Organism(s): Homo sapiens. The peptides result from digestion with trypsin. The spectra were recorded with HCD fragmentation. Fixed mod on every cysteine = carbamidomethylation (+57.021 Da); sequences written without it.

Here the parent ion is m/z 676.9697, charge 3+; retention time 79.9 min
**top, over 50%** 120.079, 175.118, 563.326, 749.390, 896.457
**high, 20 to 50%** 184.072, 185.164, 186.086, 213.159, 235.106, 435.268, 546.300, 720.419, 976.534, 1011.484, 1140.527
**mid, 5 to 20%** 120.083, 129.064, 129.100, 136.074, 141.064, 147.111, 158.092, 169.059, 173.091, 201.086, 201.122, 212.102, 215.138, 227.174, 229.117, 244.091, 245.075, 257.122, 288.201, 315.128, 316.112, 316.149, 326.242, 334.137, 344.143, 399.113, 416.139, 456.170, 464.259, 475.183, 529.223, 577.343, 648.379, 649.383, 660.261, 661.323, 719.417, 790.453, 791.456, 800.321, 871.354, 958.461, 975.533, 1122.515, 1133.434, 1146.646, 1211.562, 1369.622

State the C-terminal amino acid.
It is arginine (R).

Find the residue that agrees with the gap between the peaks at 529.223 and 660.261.
Gap: 131.038 | Match: methionine (M) | Residue mass: 131.040

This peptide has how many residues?
The peptide is 18 residues long.

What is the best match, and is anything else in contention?
  GQN[Deamidated]DLMGTAEDFADQFLR	near certain, 98%

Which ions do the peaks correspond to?
175.118 = y1 | 288.201 = y2 | 435.268 = y3 | 563.326 = y4 | 749.390 = y6 | 896.457 = y7 | 1011.484 = y8 | 1140.527 = y9 | 1211.562 = y10 | 1369.622 = y12 | 186.086 = b2 | 416.139 = b4 | 529.223 = b5 | 660.261 = b6 | 1133.434 = b11 | 546.300 = y4-NH3 | 661.323 = y5-NH3 | 1122.515 = y9-H2O | 169.059 = b2-NH3 | 399.113 = b4-NH3 | 800.321 = b8-H2O | 871.354 = b9-H2O | 158.092 = a2 | 173.091 = internal TA | 201.086 = internal AE | 201.122 = internal DL-CO | 229.117 = internal DL | 244.091 = internal QN[Deamidated] | 245.075 = internal ED | 315.128 = internal ADQ | 316.112 = internal AED | 334.137 = internal DFA | 344.143 = internal N[Deamidated]DL | 475.183 = internal N[Deamidated]DLM | 120.079 = immonium F

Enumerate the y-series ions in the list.
y1, y2, y3, y4, y6, y7, y8, y9, y10 and y12.

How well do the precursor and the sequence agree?
Against the calculated m/z of 676.9704, the error is -1.1 ppm.

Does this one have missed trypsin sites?
None were missed.

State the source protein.
Surfeit locus protein 4 (SURF4, O15260), residues 2 to 19.